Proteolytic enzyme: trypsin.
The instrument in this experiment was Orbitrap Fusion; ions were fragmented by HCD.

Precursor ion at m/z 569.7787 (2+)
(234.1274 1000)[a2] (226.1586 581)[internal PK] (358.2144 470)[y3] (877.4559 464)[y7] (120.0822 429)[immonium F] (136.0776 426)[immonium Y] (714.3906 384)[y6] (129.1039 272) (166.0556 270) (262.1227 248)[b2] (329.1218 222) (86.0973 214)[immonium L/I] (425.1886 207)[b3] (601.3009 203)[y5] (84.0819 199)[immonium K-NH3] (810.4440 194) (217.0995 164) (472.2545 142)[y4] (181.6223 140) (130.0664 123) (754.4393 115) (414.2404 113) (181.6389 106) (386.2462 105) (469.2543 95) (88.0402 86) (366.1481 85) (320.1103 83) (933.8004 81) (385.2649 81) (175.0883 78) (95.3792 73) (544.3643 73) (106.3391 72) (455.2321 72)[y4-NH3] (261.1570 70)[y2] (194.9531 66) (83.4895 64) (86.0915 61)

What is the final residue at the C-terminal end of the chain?
Asparagine, symbol N.

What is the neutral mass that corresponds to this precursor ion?
M = (m/z − 1.00728) × 2 = 1137.543 Da.

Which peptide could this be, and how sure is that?
* NFYLENPKN (prob. 99%)

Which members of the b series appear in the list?
b2 and b3.

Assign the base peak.
m/z 234.1274 is assigned as a2, that is, the first 2 residues (NF), charge 1+, minus CO.

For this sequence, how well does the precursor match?
The calculated m/z comes out at 569.7800, for an error of -2.3 ppm.